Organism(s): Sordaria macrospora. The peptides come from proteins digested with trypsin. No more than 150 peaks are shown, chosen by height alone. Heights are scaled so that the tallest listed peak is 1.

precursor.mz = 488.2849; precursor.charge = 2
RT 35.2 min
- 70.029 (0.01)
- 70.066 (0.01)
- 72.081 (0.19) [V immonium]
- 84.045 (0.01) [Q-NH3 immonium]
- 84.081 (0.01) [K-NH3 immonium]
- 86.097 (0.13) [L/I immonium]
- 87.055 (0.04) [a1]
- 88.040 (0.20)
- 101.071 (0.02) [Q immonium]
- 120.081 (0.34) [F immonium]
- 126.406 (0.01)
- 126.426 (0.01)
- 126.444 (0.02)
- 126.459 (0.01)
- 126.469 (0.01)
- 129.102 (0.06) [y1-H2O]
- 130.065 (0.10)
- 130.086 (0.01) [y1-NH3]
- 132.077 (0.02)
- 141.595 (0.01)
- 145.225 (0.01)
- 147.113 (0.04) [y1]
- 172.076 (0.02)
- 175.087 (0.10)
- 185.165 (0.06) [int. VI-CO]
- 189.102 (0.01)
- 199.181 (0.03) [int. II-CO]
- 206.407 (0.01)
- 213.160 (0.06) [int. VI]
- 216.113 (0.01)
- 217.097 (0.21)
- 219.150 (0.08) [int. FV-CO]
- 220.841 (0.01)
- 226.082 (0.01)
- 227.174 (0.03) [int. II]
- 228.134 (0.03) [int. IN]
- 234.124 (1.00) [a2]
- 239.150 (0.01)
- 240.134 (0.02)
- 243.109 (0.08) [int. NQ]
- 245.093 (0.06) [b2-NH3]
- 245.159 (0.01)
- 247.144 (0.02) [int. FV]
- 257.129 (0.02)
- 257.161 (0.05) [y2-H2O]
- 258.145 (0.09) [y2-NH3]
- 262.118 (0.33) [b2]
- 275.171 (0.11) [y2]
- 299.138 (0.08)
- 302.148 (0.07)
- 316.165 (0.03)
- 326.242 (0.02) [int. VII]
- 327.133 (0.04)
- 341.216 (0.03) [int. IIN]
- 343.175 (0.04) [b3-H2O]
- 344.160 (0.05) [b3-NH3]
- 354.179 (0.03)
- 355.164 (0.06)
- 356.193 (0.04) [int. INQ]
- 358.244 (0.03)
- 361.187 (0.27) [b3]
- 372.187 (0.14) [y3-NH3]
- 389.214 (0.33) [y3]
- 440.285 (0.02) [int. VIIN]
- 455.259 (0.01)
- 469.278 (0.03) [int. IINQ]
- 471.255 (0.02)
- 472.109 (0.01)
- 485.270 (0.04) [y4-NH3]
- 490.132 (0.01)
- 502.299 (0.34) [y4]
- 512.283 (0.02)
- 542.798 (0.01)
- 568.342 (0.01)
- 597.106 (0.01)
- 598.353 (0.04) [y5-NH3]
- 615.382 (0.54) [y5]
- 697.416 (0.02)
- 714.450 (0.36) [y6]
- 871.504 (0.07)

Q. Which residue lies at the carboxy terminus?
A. The residue is lysine (K).

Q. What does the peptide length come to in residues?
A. 8 residues.

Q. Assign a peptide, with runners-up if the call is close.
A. NFVIINQK
Confidence: 0.99
Alternative assignments: none in contention